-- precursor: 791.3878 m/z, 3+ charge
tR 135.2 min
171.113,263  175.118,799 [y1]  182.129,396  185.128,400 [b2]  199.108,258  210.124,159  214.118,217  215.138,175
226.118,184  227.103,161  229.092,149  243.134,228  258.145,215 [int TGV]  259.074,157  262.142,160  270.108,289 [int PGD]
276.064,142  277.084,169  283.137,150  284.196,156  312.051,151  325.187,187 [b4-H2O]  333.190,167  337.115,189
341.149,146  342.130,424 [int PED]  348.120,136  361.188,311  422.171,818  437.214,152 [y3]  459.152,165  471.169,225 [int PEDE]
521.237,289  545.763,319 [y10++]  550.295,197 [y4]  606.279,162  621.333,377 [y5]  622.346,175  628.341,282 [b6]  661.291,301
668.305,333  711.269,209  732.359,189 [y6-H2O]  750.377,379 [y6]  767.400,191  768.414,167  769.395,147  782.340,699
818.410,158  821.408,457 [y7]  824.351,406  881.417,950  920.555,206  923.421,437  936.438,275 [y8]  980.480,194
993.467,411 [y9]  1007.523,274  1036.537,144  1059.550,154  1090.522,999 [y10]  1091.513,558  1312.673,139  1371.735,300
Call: AITGVWLAPEDEPGDAEALFDR
Match confidence: 99%
PTMs: none | Molecular formula: C106H158N26O36 | Backbone bonds with an ion: 11 of 21 | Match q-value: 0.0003 | Source protein: DUF934 domain-containing protein (Rmet_2815, Q1LJI8) | Protein positions: 69-90 | Organism: Cupriavidus metallidurans | Measured neutral mass: 2371.142 Da | Order not shown by the fragments: A1-I2, T3-W6, L7-E12, F20-D21
Likely co-fragmented peptide: LAEM[+15.9949]EAYVLENNVVNFVC[+57.0215]DK, charge 3, m/z 791.71; its peaks: y3 422.171, y4 521.237, y5 668.305, b7 824.351, y7 881.417, b8 923.421, y8 980.480

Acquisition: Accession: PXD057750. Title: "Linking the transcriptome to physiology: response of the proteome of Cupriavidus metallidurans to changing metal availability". The sample was prepared from Cupriavidus metallidurans CH34. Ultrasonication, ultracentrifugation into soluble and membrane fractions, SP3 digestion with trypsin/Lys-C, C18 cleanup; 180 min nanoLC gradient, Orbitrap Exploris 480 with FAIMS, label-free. Sample conditions: medium: Tris-buffered mineral salt medium with sodium gluconate. The digest was prepared with trypsin. Instrument: Orbitrap Exploris 480 (fragmentation by HCD).